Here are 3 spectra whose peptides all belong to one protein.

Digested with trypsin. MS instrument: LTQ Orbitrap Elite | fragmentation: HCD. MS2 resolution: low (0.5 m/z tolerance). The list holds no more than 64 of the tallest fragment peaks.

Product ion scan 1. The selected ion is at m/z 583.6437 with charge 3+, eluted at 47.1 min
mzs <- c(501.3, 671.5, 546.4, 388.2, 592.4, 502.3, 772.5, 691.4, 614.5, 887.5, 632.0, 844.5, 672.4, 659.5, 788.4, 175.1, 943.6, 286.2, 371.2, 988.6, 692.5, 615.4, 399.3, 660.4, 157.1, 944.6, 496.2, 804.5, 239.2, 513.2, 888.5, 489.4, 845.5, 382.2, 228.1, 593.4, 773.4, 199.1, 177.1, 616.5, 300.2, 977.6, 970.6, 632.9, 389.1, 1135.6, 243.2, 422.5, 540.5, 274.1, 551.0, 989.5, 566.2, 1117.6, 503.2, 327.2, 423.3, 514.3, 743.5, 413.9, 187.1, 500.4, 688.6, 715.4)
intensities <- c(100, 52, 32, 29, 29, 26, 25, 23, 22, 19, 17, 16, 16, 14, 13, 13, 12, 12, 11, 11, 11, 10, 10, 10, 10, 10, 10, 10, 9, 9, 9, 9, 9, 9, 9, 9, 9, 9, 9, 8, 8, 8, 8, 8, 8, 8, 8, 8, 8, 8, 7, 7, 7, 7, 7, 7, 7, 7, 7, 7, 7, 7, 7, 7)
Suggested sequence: VGELNFTTDTGIINVR, probability 0.99
Peak assignments: 157.1 = b2 or y1-H2O | 175.1 = y1 | 274.1 = y2 | 286.2 = b3 | 371.2 = y3-NH3 or a4 | 388.2 = y3 | 389.1 = y3 M+1 | 399.3 = b4 | 489.4 = b9 2+ | 501.3 = y4 | 502.3 = y4 M+1 | 513.2 = b5 | 614.5 = y5 | 615.4 = y5 M+1 | 671.5 = y6 | 672.4 = y6 M+1 | 743.5 = b7-H2O | 772.5 = y7 | 773.4 = y7 M+1 | 844.5 = b8-H2O | 845.5 = b8-H2O M+1 | 887.5 = y8 | 888.5 = y8 M+1 | 970.6 = y9-H2O | 977.6 = b9 | 988.6 = y9 | 989.5 = y9 M+1 | 1117.6 = b11-H2O | 1135.6 = b11

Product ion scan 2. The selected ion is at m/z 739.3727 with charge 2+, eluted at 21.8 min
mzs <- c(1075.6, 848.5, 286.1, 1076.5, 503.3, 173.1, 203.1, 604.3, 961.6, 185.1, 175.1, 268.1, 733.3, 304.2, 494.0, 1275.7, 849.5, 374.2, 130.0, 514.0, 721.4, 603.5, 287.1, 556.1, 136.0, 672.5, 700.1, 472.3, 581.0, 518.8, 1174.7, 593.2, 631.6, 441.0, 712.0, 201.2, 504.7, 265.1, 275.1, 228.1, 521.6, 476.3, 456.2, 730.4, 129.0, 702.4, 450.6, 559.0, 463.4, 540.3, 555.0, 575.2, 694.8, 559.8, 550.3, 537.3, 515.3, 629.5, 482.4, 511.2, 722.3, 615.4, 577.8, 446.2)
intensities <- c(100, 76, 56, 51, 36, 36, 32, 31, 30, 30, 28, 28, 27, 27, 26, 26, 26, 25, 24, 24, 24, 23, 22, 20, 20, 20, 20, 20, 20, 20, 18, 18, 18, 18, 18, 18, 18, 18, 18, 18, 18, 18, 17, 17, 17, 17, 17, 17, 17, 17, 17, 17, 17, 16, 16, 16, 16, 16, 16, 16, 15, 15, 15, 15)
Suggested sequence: TTTVNLDETEVQK, probability 0.99
Peak assignments: 175.1 = a2 | 185.1 = b2-H2O | 203.1 = b2 | 275.1 = y2 | 286.1 = b3-H2O | 304.2 = b3 | 374.2 = y3 | 503.3 = y4 | 604.3 = y5 | 730.4 = p-H2O 2+ | 733.3 = y6 | 848.5 = y7 | 849.5 = y7 M+1 | 961.6 = y8 | 1075.6 = y9 | 1076.5 = y9 M+1 | 1174.7 = y10 | 1275.7 = y11

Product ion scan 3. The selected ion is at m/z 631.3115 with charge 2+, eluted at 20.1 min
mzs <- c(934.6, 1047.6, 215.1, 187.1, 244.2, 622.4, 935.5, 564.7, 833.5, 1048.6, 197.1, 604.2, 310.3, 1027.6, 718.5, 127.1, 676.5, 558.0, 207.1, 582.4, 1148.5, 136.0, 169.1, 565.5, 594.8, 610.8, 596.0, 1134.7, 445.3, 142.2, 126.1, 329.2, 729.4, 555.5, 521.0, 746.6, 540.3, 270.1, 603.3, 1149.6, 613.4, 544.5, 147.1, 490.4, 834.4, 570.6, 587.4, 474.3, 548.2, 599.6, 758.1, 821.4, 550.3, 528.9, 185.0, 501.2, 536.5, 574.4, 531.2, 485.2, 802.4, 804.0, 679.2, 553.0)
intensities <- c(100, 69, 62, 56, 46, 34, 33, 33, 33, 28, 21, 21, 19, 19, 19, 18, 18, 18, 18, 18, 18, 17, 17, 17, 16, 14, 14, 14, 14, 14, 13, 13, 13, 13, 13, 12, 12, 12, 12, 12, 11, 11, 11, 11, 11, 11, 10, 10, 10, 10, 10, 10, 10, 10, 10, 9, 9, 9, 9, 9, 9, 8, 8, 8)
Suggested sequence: LTITDDETEPK, probability 0.99
Peak assignments: 147.1 = y1 | 187.1 = a2 | 197.1 = b2-H2O | 215.1 = b2 | 244.2 = y2 | 310.3 = b3-H2O | 474.3 = y4 | 544.5 = b5 | 603.3 = y5 | 622.4 = p-H2O 2+ | 718.5 = y6 | 833.5 = y7 | 834.4 = y7 M+1 | 934.6 = y8 | 935.5 = y8 M+1 | 1047.6 = y9 | 1048.6 = y9 M+1 | 1148.5 = y10 | 1149.6 = y10 M+1

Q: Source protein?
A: Na-Ca exchanger/integrin-beta4 (Ccel_2489, B8I652, Ruminiclostridium cellulolyticum).